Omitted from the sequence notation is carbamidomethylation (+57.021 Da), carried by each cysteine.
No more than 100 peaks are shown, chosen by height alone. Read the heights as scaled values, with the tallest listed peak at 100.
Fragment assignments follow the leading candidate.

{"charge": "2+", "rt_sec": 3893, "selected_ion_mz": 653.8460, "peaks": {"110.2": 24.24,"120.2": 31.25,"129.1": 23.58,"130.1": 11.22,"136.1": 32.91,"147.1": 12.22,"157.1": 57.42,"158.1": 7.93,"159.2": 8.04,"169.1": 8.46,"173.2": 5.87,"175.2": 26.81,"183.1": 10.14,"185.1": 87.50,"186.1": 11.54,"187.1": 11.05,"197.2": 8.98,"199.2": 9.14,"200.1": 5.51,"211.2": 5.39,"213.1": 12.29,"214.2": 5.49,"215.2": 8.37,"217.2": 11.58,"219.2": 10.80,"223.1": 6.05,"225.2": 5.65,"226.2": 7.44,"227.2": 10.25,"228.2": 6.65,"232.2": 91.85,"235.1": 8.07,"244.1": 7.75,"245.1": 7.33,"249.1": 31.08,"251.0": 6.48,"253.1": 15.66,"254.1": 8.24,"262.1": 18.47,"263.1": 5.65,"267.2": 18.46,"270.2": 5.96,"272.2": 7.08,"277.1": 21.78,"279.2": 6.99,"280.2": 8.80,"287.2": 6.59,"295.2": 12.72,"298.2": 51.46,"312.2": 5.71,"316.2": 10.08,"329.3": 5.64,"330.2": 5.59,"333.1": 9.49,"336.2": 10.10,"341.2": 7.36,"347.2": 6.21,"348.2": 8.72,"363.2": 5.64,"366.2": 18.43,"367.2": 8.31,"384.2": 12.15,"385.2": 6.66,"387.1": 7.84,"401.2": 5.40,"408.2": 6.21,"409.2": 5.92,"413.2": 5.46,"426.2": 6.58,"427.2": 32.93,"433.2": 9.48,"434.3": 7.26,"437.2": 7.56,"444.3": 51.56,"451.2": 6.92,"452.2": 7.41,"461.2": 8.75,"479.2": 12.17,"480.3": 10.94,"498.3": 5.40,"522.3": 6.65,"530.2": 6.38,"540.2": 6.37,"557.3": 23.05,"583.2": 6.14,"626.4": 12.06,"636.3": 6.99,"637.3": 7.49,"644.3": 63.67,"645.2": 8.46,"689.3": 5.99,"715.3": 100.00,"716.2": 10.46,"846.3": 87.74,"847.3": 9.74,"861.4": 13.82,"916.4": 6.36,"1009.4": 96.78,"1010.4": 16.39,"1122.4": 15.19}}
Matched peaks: 175.2 y1+ | 232.2 y2+ | 347.2 y3+ | 444.3 y4+ | 557.3 y5+ | 644.3 y6+ | 715.3 y7+ | 846.3 y8+ | 1009.4 y9+ | 1122.4 y10+ | 185.1 b2+ | 298.2 b3+ | 461.2 b4+ | 329.3 y3-H2O+ | 426.2 y4-H2O+ | 540.2 y5-NH3+ | 626.4 y6-H2O+ | 280.2 b3-H2O+ | 157.1 a2+ | 270.2 a3+ | 433.2 a4+ | 136.1 imm Y | 645.2 y6+ iso1 | 716.2 y7+ iso1 | 847.3 y8+ iso1 | 1010.4 y9+ iso1
Proposed peptide: ALIYMASLPDGR, probability 0.99
Formula: C58H95N15O17S
Precursor mass error: +1.8 ppm
Matched intensity: 55%
Backbone bonds with an ion: 10 of 11
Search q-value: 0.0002
Precursor neutral mass: 1305.677 Da
Order not shown by the fragments: A1-L2

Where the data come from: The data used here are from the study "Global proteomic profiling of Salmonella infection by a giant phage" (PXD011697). Species: Salmonella phage SPN3US. Conditions of this sample: material: cells; medium: M9CA medium with glucose. The peptides result from digestion with trypsin. Data were collected on Orbitrap Fusion Lumos. Fragment masses are of low resolution, good to about 0.5 m/z.